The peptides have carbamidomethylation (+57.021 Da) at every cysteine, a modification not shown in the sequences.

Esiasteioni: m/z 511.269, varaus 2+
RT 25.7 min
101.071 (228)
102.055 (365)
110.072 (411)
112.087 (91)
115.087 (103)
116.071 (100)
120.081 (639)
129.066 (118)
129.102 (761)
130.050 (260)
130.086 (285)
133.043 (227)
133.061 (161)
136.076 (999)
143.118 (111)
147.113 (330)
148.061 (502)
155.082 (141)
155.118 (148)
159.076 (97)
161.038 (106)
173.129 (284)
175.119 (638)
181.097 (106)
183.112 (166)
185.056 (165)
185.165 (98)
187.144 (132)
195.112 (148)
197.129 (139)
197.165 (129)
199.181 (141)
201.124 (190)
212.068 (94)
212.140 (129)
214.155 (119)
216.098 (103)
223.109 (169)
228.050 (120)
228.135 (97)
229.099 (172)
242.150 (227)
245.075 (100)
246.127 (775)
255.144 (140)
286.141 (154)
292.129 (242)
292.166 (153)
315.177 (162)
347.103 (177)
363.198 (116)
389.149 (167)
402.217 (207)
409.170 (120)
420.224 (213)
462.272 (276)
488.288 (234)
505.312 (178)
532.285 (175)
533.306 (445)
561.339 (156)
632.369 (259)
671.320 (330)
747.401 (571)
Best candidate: KYQILNNE
How sure: 90%
Competing matches: n/a
Monoisotopic mass: 1020.5240 Da; Bonds covered: 4 of 7; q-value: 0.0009; Species: Mus musculus; Residues whose order the peaks leave open: K1-Y2, L5-N7
Annotation: imm. Q at 101.071; imm. E at 102.055; y1-H2O at 130.050; imm. Y at 136.076; y1 at 148.061; y2-NH3 at 245.075; b2 at 292.166; b3-H2O at 402.217; b3 at 420.224; a4 at 505.312; b4 at 533.306

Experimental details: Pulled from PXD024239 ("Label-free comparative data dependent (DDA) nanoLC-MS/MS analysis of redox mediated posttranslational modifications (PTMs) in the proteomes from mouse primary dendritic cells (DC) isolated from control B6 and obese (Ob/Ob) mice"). Taxon: Mus musculus. The protein sample was treated with trypsin for digestion. The experiment used Q Exactive HF as its mass spectrometer.